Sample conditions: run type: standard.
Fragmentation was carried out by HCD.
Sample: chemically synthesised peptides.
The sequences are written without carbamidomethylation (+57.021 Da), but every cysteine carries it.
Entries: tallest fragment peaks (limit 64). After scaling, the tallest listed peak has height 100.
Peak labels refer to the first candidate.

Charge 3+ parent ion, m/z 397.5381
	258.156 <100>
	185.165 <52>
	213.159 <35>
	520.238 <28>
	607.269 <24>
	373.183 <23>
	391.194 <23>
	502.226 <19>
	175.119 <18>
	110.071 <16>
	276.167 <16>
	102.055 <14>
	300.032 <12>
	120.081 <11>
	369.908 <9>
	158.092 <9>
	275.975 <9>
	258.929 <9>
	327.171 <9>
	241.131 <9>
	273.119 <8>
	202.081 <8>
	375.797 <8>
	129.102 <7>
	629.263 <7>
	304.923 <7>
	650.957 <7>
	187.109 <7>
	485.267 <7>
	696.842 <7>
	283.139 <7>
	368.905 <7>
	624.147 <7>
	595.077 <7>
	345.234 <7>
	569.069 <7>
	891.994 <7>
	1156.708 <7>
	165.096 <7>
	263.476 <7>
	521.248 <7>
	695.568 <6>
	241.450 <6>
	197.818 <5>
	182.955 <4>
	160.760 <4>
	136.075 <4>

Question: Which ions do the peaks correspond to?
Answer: imm(E) (102.055) | y1-NH3 (158.092) | y1 (175.119) | a2 (185.165) | int VS (187.109) | int SN (202.081) | b2 (213.159) | y2-H2O (258.156) | int SNA (273.119) | y2 (276.167) | y3-H2O (373.183) | y3 (391.194) | y4-H2O (502.226) | y4 (520.238) | y5 (607.269)

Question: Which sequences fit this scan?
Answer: VLVSNASEDTR (99%)

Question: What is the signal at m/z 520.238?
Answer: m/z 520.238: y4, the last 4 residues (EDTR), charge 1+.

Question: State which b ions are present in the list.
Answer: b2.

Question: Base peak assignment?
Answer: You are looking at y2-H2O at m/z 258.156, which corresponds to the last 2 residues (TR), charge 1+ after loss of water.